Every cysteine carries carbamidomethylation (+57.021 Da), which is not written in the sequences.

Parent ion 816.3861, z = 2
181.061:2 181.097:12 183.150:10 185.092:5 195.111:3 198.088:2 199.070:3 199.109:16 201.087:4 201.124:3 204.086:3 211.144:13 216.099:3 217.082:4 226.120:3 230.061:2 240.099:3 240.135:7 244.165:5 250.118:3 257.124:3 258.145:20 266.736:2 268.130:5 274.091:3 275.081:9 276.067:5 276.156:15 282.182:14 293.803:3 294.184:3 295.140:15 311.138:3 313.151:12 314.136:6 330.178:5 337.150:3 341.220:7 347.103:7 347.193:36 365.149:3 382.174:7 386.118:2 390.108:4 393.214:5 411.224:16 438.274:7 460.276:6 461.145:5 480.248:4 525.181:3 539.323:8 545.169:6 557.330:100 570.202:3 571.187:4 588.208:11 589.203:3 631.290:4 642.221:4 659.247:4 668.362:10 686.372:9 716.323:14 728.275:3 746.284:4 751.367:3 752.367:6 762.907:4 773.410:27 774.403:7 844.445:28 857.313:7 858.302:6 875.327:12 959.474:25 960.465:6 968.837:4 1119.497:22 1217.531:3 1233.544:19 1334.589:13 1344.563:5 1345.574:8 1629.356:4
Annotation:
181.097  internal-PT-18
183.150  internal-PL-28
185.092  internal-SP
198.088  internal-TN-18
199.070  internal-SE-18
199.109  internal-PT
201.087  internal-AE
201.124  b2
211.144  internal-PL
216.099  internal-TN
217.082  internal-SE
258.145  y2-18
275.081  internal-NC
276.067  internal-CD
276.156  y2
282.182  internal-PLA
295.140  internal-PTN-18
313.151  internal-PTN
314.136  internal-SEP
347.103  internal-CDA
347.193  y3
390.108  internal-NCD
411.224  internal-EPLA
460.276  y4
461.145  internal-NCDA
539.323  y5-18
557.330  y5
588.208  internal-PTNCD
659.247  internal-PTNCDA
668.362  y6-18
686.372  y6
716.323  y13(2+)
773.410  y7
844.445  y8
959.474  y9
1119.497  y10
1233.544  y11
1334.589  y12
Best match: LSPTNCDASEPLAEK - 0.99
PTMs: only the fixed ones | Formula: C67H110N18O27S | Precursor mass error: +4.2 ppm | Backbone bonds with an ion: 12 of 14 | Order taken from the database: L1-S2, E14-K15

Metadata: The proteins underwent trypsin digestion. Acquired on Q Exactive with HCD.